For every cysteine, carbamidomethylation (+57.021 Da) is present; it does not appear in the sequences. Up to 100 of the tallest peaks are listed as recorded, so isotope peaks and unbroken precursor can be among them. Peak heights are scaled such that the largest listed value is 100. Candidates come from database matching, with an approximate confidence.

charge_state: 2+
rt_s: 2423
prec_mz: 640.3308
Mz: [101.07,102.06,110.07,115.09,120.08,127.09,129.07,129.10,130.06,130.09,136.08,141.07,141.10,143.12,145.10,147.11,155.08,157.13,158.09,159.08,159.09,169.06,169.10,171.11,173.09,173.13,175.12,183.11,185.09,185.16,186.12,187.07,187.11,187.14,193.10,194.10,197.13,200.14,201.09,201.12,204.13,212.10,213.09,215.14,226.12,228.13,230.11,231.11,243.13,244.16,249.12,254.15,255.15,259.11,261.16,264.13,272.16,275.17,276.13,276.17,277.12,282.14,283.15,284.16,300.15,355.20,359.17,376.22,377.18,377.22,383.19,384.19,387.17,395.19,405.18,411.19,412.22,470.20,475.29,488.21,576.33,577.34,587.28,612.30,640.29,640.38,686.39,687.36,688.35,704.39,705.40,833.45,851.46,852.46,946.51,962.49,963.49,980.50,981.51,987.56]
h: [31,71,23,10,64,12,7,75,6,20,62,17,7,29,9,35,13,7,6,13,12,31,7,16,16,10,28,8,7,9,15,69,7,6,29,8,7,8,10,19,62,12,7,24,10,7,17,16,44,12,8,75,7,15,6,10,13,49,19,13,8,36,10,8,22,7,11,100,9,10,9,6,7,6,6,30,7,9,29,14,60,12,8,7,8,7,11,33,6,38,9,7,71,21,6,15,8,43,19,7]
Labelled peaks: 147.11 (y1); 204.13 (y2); 275.17 (y3); 376.22 (y4); 475.29 (y5); 576.33 (y6); 704.39 (y7); 851.46 (y8); 980.50 (y9); 187.07 (b2); 300.15 (b3); 129.10 (y1-18); 130.09 (y1-17); 186.12 (y2-18); 187.11 (y2-17); 686.39 (y7-18); 687.36 (y7-17); 833.45 (y8-18); 962.49 (y9-18); 169.06 (b2-18); 282.14 (b3-18); 411.19 (b4-18); 102.06 (a1); 159.08 (a2); 272.16 (a3); 129.07 (internal-AG); 143.12 (internal-GI-28); 145.10 (internal-TA-28); 155.08 (internal-TA-18); 171.11 (internal-GI); 173.09 (internal-TA); 173.13 (internal-TV-28); 183.11 (internal-TV-18); 201.12 (internal-TV); 212.10 (internal-QT-18); 215.14 (internal-IE-28); 230.11 (internal-QT); 243.13 (internal-IE); 249.12 (internal-EF-28); 259.11 (internal-EF-18); 276.13 (internal-FQ); 277.12 (internal-EF); 377.18 (internal-FQT); 387.17 (internal-EFQ-18); 405.18 (internal-EFQ); 101.07 (imm. Q); 120.08 (imm. F); 283.15 (b3-18 M+1); 377.22 (y4 M+1); 577.34 (y6 M+1); 705.40 (y7 M+1); 852.46 (y8 M+1); 963.49 (y9-18 M+1); 981.51 (y9 M+1)
Sequence: EGIEFQTVTAGK (99%)
Mods: none
Molecular formula: C56H90N14O20
Precursor error: +1.1 ppm
Intensity explained: 72%
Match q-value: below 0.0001
Residues the ladder does not order: E1-G2

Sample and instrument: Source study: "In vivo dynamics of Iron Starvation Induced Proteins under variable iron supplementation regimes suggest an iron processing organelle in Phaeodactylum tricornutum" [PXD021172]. Material from Phaeodactylum tricornutum was analysed. The sample: material: cells. Enzyme used for proteolysis: trypsin. Acquisition instrument: Q Exactive Plus.